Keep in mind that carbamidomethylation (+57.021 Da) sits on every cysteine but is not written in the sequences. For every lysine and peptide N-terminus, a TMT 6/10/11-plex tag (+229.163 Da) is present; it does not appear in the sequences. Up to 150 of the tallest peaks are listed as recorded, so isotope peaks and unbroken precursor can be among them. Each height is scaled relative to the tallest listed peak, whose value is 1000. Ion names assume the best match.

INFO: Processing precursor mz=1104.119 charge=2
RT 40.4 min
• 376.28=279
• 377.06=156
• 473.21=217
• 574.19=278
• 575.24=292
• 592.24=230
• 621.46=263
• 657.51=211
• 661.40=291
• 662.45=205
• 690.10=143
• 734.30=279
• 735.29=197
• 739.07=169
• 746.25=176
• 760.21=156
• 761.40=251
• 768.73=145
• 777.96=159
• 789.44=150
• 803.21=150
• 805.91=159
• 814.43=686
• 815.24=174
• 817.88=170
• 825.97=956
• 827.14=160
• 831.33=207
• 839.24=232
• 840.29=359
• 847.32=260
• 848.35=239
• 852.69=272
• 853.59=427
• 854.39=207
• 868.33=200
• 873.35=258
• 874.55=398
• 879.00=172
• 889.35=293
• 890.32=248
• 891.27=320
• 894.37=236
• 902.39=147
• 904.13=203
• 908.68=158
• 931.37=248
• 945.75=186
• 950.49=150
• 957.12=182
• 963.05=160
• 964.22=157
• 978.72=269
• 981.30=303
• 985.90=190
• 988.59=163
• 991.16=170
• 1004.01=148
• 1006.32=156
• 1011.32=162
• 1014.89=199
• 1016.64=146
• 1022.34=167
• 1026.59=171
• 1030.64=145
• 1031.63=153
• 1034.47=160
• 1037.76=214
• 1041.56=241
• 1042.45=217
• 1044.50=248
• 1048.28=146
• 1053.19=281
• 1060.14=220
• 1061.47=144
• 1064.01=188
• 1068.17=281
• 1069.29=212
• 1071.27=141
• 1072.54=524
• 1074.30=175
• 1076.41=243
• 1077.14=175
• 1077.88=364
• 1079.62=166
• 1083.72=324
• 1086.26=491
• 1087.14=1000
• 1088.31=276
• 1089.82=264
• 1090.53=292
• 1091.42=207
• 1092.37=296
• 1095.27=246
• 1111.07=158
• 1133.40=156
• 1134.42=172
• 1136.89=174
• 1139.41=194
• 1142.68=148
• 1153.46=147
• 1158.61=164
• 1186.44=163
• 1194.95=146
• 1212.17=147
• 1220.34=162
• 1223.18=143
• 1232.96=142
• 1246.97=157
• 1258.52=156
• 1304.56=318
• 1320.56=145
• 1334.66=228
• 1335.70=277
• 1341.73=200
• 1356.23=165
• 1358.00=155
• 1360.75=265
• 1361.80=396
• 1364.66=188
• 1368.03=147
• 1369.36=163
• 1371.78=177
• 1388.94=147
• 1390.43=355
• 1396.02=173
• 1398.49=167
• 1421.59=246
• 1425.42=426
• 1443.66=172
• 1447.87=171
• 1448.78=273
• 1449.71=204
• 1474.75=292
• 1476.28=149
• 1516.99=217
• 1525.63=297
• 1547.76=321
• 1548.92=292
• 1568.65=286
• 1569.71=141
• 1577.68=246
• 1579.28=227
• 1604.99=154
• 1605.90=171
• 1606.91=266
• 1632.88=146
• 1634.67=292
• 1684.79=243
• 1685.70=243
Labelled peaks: 376.28 y1 +K, 574.19 y3 +PT, 661.40 y4 +S, 988.59 y7 +DIV, 1360.75 y11, 621.46 b3 +VYE, 734.30 b4 +L, 847.32 b5 +L, 1090.53 b8 +GGE, 1334.66 b10 +ED, 1447.87 b11 +I, 1072.54 b8-H2O, 1095.27 precursor-H2O 2+, 1091.42 b8 13C
Ranked matches:
* VYELLGGEEDIVSPTK (0.90)
PTMs: only the fixed ones; Formula: C94[13C]8H165N19[15N]2O32; Calculated monoisotopic mass: 2206.2139 Da; Matched intensity: 11%; Cleavages seen: 10 of 15; Protein match: FYVE, RhoGEF and PH domain-containing protein 1 (FGD1, P98174); Species: Homo sapiens

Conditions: Species sampled: Homo sapiens. Experimental condition: material: cells (streptavidin-enriched proximity-labeled proteins); genotype: doxycycline-inducible AT1R-APEX overexpression; extract: biotin-streptavidin enrichment; method: TMT multiplexed labeling, Orbitrap. Digestion of the proteins employed trypsin. Peptides were fragmented with CID. MS2 resolution: low (0.5 m/z tolerance).